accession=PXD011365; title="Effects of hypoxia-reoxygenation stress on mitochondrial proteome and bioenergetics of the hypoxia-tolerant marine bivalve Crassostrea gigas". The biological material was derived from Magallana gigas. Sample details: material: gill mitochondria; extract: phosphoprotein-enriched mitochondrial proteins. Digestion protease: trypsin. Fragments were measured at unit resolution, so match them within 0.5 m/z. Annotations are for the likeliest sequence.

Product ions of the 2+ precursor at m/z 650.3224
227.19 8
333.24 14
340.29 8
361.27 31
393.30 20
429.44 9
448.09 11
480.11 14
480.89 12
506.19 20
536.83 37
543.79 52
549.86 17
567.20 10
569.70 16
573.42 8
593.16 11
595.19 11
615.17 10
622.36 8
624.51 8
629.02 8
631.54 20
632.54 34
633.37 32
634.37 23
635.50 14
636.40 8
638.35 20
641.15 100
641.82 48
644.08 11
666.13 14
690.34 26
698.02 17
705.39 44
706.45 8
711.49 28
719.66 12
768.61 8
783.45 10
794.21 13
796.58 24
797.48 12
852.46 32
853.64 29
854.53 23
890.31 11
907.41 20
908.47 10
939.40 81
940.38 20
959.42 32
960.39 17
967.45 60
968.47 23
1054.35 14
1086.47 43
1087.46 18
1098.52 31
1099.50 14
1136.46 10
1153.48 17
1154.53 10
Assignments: y3 at 393.30; y4 at 506.19; y5 at 634.37; y6 at 705.39; y7 at 852.46; y8 at 967.45; y9 at 1098.52; y9^2 at 549.86; b3 at 333.24; b4 at 448.09; b5 at 595.19; b6 at 666.13; b7 at 794.21; b8 at 907.41; b9 at 1054.35; b10 at 1153.48; b8-NH3 at 890.31; b10-NH3 at 1136.46; a5 at 567.20; precursor-H2O^2 at 641.15; y6 M+1 at 706.45; b8 M+1 at 908.47; y8 M+1 at 968.47; y9 M+1 at 1099.50; b10 M+1 at 1154.53
Proposed peptide: NSMDFAQIFVK
Reliability: very strong
Could also be: none close
PTMs: none
Formula: C59H90N14O17S
Bonds covered: 9 of 10
Observed mass: 1298.630 Da